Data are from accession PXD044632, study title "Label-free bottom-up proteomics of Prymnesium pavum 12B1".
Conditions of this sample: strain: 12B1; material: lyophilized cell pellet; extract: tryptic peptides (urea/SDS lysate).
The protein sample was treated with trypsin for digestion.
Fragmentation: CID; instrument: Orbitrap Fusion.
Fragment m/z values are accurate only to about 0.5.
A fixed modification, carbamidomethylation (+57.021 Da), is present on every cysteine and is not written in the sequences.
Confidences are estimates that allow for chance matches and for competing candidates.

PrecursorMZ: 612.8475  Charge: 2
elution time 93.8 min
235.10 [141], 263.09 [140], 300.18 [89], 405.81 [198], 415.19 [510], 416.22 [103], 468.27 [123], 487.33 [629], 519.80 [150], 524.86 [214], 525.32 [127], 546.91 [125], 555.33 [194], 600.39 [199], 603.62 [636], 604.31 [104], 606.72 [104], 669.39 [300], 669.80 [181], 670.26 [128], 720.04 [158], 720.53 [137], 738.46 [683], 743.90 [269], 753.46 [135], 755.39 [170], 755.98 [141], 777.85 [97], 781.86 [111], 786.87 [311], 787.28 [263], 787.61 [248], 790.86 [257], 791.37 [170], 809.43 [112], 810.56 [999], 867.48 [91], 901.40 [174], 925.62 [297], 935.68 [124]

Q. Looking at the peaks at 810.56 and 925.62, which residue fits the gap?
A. Measured gap 115.06 versus residue mass 115.03: a match to aspartate (D).

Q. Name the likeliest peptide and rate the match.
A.
1. ADIDPLIAQLR - 0.99

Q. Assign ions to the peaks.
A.
- 487.33: y4
- 600.39: y5
- 810.56: y7
- 405.81: y7++
- 925.62: y8
- 300.18: b3
- 415.19: b4
- 738.46: b7
- 809.43: b8
- 791.37: b8-H2O
- 603.62: prec-H2O++

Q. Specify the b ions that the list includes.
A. b3, b4, b7 and b8.

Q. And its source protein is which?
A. Terpene cyclase/mutase family member (AB1Y20_003746, A0AB34J7H5), residues 399 to 409.